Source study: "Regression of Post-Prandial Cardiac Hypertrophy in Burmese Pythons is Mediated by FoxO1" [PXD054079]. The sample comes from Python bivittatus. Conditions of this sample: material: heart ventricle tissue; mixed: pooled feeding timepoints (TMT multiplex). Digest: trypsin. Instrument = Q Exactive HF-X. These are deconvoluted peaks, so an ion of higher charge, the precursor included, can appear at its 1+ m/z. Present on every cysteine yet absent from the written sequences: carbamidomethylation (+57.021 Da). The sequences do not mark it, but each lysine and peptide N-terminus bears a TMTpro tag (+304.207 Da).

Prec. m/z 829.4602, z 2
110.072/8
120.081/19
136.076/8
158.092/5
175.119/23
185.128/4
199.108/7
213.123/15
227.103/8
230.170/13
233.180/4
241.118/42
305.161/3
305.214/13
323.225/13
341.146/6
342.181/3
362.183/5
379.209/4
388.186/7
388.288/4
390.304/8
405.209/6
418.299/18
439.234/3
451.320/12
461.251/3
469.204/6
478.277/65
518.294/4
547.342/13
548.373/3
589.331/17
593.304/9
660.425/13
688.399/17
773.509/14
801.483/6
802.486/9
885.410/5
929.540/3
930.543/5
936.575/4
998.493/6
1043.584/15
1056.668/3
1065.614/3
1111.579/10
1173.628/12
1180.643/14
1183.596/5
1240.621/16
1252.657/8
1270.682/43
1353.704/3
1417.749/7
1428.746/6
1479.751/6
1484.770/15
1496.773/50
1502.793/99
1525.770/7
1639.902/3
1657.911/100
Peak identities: 120.08 imm(F) | 136.08 imm(Y) | 158.09 y1-17 | 175.12 y1 | 305.16 y2-17 | 305.21 intact tag | 362.18 y3-17 | 379.21 y3 | 390.30 a1 | 418.30 b1 | 461.25 y4-17 | 478.28 y4 | 547.34 b2 | 593.30 y5 | 660.43 b3 | 773.51 b4 | 885.41 y7 | 936.58 b5 | 998.49 y8 | 1065.61 b6 | 1111.58 y9 | 1180.64 b7 | 1240.62 y10 | 1657.91 parent
Suggested sequence: IEILYEDVGFR
Estimated probability: 0.99
Other contenders: nothing close
Modified residues: only the fixed ones
Theoretical neutral mass: 1656.9048 Da
Precursor mass error: +0.7 ppm
Protein: 26S proteasome non-ATPase regulatory subunit 1 (PSMD1, A0A9F2WG93)
Neutral mass: 1656.906 Da
Order not fixed by the main ion series: G9-F10